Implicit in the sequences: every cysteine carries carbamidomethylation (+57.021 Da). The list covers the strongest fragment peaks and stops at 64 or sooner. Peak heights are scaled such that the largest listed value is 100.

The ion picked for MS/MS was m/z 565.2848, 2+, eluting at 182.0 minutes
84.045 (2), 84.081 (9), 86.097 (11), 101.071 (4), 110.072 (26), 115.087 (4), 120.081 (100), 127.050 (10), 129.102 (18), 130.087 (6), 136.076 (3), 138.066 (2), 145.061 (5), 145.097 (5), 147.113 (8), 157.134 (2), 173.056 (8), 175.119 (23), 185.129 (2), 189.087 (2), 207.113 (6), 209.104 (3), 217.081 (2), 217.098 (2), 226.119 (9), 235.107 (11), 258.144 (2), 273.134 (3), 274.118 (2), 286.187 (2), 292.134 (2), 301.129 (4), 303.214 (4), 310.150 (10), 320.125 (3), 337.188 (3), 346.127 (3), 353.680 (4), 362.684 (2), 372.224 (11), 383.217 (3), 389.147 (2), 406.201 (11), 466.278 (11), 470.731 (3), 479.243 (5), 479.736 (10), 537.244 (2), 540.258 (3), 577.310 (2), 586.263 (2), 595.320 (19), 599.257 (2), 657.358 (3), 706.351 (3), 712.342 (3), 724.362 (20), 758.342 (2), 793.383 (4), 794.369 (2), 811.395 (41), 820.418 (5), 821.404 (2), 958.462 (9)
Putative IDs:
1. YLEEEYRK (prob. 98%)
Mods: none
Formula: C51H76N12O17
Theoretical neutral mass: 1128.5451 Da
Error: +8.8 ppm
Backbone bonds with an ion: 5 of 7
From protein: Lysosomal trafficking regulator (LYST, A0ABI7YW06)
Protein's organism: Felis catus
Precursor neutral mass: 1128.555 Da
Residues the ladder does not order: Y1-E3
Interpreted peaks: 724.362 y5, 595.320 y4, 129.102 y1-H2O, 406.201 b3, 466.278 y3, 86.097 L/I immonium, 84.081 K-NH3 immonium, 147.113 y1, 130.087 y1-NH3, 303.214 y2, 353.680 y5-H2O 2+, 136.076 Y immonium, 706.351 y5-H2O, 286.187 y2-NH3, 577.310 y4-H2O, 362.684 y5 2+, 84.045 E-H2O immonium

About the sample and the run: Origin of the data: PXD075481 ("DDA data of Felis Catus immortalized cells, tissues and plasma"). Species sampled: Felis catus. Tissue homogenized in 8 M urea, reduced (TCEP), alkylated (iodoacetamide), trypsin digested, C18 cleaned; nanoLC DDA on Q Exactive HF, mostly 4 h gradients, three replicate runs per tissue. Sample details: material: brain tissue; health: healthy. Peptides were produced with trypsin as the protease. Instrument used: Q Exactive HF. Fragmentation used: HCD.